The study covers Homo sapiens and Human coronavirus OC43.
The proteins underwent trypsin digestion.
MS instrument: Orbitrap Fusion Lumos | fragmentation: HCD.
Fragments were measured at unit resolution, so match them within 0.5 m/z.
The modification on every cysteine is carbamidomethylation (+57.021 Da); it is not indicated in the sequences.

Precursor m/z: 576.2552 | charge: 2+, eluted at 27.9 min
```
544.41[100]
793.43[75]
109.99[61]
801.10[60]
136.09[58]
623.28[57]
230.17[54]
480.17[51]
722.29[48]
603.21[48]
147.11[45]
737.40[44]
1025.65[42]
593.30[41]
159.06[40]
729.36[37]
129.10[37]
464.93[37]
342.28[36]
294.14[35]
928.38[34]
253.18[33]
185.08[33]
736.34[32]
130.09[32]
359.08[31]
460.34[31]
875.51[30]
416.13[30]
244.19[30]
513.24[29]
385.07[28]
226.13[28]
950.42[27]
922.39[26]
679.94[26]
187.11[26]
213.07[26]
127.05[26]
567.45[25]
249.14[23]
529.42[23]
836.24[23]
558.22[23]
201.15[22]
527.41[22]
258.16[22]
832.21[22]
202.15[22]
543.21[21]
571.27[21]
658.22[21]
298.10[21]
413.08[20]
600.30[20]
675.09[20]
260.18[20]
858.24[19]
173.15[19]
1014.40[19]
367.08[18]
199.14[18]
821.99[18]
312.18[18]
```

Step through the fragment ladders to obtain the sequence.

In neutral form, the 2+ precursor at m/z 576.2552 has a mass of 1150.496 Da.

Series: y; read from: C-terminus; start: water plus a proton (19.018):
y1 147.11: +128.09 = K/Q
y2 294.14: +147.03 = tentatively F, or M(+15.99)
y3 480.17: +186.03 = W
y4 593.30: +113.13 = L/I
y5 722.29: +128.99 = E
y6 793.43: +71.14 = A
y7 922.39: +128.96 = E
Subtract the last y ion from the whole peptide (MH+): 229.11 = a gap, perhaps D + N, or K/Q + T

For the b series, read from the N-terminus and start from a proton (1.007):
b2 230.17: +229.16 = a gap, perhaps D + N, or K/Q + T
b3 359.08: +128.91 = E
b(n) 858.24: +499.16 = a gap, not read here
Between the last b ion and the whole peptide (MH+ - H2O): 275.25 = a gap, perhaps C(+57.02) + D, or F + K/Q, or K/Q + M(+15.99)

Combined: [gap 229.16]EAELW[gap 147.03](K/Q). These steps give only the mass of each gap. Leu and Ile weigh the same, so both are written L.

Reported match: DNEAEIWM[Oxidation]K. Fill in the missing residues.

229.16 Da is DN, whose residues add up to 229.070.
147.03 Da is M[Oxidation], whose residues add up to 147.035.
Total: 1150.496 Da calculated, 1150.496 Da from the precursor.

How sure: very strong, 99%
Fragment ions: y1+ (147.11), y2+ (294.14), y3+ (480.17), y4+ (593.30), y5+ (722.29), y6+ (793.43), y7+ (922.39), b2+ (230.17), b3+ (359.08), b7+ (858.24), y1-H2O+ (129.10), b2-NH3+ (213.07), b4-NH3+ (413.08), precursor-H2O++ (567.45), imm. W (159.06)